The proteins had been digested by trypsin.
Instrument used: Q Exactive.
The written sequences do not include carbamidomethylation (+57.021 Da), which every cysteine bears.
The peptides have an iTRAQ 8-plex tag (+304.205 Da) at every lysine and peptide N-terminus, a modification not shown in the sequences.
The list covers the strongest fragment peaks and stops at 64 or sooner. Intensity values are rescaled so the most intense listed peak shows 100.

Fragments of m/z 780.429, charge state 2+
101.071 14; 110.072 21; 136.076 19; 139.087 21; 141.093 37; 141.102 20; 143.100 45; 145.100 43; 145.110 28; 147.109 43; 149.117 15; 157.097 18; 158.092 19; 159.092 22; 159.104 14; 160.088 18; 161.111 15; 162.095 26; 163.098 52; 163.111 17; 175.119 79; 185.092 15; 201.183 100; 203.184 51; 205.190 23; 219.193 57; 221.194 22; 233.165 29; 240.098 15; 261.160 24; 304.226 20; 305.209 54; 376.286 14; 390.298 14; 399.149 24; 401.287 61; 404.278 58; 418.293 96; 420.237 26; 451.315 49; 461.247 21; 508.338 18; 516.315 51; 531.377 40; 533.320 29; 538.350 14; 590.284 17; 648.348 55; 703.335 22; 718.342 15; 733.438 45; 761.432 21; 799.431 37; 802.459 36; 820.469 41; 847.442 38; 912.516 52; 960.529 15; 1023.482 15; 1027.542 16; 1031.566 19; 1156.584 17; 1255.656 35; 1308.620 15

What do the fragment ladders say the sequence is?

The neutral mass of the precursor (m/z 780.429, 2+) is 1558.843 Da.

From the C-terminus, the y series, with water plus one proton (19.018) as its origin:
y1 175.119: +156.101 = R
y3 401.287: +226.168 = perhaps L/I + L/I
y4 516.315: +115.028 = D
y? 799.431: +283.116 = maybe P + W; order not shown
y? 912.516: +113.085 = L/I
y? 1027.542: +115.026 = D
y? 1156.584: +129.042 = E
Mass difference, last y ion to MH+: 403.27 = V with the terminal +304.21

b series, reading in from the N-terminus, initial value a proton (1.007):
b1 404.278: +403.271 = V with the terminal +304.21
b2 533.320: +129.042 = E
b3 648.348: +115.028 = D
b4 761.432: +113.084 = L/I

Together the steps give VEDL[283.116 Da]D[226.168 Da]R, with each open stretch written as its mass. Mass does not tell L from I, so L stands for either.

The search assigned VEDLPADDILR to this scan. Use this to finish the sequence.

- PAD: calculated 283.117, observed 283.116
- IL: calculated 226.168, observed 226.168
Its calculated mass is 1558.851 Da, and the precursor gives 1558.843.

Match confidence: near certain
Annotated peaks:
mz,ion
158.092,y1-NH3
175.119,y1
376.286,a1
399.149,int PADD
401.287,y3
404.278,b1
516.315,y4
533.320,b2
648.348,b3
761.432,b4
799.431,y7
912.516,y8
1027.542,y9
1156.584,y10
Further peaks fit a co-eluting peptide: LLSDSLPPSTGTFQEAQSR, 3+, precursor 780.08. Ions: y4 461.247, b2 531.377, b4 733.438, b5 820.469, y9 1023.482, y12 1308.620